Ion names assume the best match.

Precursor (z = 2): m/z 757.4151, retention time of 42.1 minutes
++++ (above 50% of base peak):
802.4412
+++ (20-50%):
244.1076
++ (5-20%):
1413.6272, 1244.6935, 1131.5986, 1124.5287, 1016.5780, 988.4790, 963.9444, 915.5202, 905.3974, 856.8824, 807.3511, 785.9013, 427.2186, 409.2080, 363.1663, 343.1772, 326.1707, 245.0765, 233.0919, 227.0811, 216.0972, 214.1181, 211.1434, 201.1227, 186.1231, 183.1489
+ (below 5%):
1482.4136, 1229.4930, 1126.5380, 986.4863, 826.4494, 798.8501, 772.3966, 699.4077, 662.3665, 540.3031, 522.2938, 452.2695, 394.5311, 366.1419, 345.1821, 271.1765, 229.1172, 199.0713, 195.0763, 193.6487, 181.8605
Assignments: y8 at 802.4412, y9 +I at 915.5202, y10 +T at 1016.5780, y11 +D at 1131.5986, y12 +L at 1244.6935, y13-H2O++ at 662.3665, int. PLD at 326.1707, int. TPLD at 427.2186, int. PLDTI at 540.3031
Possible identities:
  ATPLDTIPSIASTAR - 90%
Modifications: none
Chemical formula: C65H112N18O23
Theoretical neutral mass: 1512.8148 Da
Precursor mass error: +0.6 ppm
Explained intensity: 43%
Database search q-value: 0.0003
Protein: Aldehyde dehydrogenase (CTHT_0045070, G0S999)
Protein positions: 8-22
Species: Chaetomium thermophilum

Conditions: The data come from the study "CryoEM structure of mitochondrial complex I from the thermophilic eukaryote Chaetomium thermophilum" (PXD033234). Sample source (organism): Thermochaetoides thermophila. Conditions of this sample: material: purified mitochondrial complex I. Proteins were cut into peptides with trypsin. Spectra were acquired by HCD fragmentation; the instrument was Orbitrap Fusion Lumos.